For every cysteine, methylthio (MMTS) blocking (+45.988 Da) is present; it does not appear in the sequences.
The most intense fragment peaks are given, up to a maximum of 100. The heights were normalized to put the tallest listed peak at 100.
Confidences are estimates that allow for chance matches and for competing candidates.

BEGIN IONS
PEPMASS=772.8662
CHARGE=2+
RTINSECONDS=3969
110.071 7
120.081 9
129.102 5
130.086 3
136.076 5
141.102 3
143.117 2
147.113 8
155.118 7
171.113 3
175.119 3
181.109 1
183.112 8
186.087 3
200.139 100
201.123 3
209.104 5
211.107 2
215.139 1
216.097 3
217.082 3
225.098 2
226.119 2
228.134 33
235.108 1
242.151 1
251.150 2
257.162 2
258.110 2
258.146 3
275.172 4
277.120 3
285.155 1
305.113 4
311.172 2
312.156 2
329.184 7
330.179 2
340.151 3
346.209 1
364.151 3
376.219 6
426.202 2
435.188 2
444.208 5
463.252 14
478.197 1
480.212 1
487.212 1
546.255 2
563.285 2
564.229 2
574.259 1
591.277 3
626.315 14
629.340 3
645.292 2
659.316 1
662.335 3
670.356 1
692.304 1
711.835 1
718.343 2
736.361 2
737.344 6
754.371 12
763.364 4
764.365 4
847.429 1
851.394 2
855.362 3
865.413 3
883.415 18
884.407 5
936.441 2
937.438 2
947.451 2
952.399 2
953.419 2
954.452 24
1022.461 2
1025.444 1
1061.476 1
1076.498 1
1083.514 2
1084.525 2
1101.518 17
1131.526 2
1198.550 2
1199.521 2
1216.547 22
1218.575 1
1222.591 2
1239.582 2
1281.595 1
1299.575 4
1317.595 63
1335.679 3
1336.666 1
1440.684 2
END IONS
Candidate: NITDFAEQYSTQK
Conf.: very high, 99%
PTMs: none
Chemical formula: C67H101N17O25
Precursor mass error: +1.5 ppm
Cleavages seen: 11 of 12
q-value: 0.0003
Source protein: Apolipoprotein B-100 (Apob, Q7TMA5)
Residues: 2522-2534
Protein's organism: Rattus norvegicus
Measured neutral mass: 1543.718 Da
Peak identities: 120.081 -> F immonium, 129.102 -> y1-H2O+, 130.086 -> y1-NH3+, 136.076 -> Y immonium, 147.113 -> y1+, 200.139 -> a2+, 211.107 -> b2-NH3+, 215.139 -> int. IT, 217.082 -> int. TD, 228.134 -> b2+, 257.162 -> y2-H2O+, 258.110 -> int. EQ, 258.146 -> y2-NH3+, 275.172 -> y2+, 311.172 -> b3-H2O+, 312.156 -> b3-NH3+, 329.184 -> b3+, 364.151 -> int. TDF, 376.219 -> y3+, 426.202 -> b4-H2O+, 435.188 -> int. TDFA, 444.208 -> b4+, 463.252 -> y4+, 480.212 -> int. QYST, 563.285 -> a5+, 591.277 -> b5+, 626.315 -> y5+, 645.292 -> b6-NH3+, 736.361 -> y6-H2O+, 737.344 -> y6-NH3+, 754.371 -> y6+, 883.415 -> y7+, 936.441 -> y8-H2O+, 954.452 -> y8+, 1083.514 -> y9-H2O+, 1084.525 -> y9-H2O+ 13C, 1101.518 -> y9+, 1199.521 -> y10-NH3+, 1216.547 -> y10+, 1299.575 -> y11-H2O+, 1317.595 -> y11+

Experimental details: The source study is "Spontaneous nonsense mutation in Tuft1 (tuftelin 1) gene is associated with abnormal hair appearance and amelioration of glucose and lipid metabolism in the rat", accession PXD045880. organism=Rattus norvegicus. The sample: strain: BXH6 recombinant inbred; material: liver; genotype: wild type. The proteins underwent trypsin digestion. MS2 spectra: HCD, acquired on Orbitrap Exploris 480.